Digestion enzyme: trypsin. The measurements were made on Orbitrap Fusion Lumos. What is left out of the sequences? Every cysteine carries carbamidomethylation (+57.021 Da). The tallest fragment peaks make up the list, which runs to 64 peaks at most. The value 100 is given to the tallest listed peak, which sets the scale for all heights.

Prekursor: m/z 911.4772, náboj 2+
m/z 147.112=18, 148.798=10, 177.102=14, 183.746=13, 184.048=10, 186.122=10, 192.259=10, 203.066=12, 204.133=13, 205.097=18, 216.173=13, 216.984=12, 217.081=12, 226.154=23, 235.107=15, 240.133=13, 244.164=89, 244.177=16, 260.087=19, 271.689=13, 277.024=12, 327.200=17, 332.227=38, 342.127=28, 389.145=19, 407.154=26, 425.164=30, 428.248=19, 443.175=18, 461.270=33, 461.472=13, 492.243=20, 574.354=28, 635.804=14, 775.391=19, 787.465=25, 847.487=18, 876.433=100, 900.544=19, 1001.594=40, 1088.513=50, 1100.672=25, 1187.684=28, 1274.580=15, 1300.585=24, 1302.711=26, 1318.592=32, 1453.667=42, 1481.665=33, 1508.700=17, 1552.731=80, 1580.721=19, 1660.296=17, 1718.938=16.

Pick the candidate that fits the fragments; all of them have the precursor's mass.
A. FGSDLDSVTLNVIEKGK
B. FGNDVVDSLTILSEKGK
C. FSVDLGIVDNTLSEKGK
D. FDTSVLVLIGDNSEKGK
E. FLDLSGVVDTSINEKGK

Answer A: FGSDLDSVTLNVIEKGK.

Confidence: very strong
Interpreted peaks: 1001.594 (y9) | 332.227 (y3) | 461.270 (y4) | 1187.684 (y11) | 574.354 (y5) | 407.154 (b4) | 1302.711 (y12) | 1100.672 (y10) | 787.465 (y7) | 428.248 (int(VTLN)) | 389.145 (b4-H2O) | 900.544 (y8) | 260.087 (int(GSD)) | 147.112 (y1) | 205.097 (b2) | 327.200 (int(LNV)) | 177.102 (a2) | 204.133 (y2) | 186.122 (y2-H2O)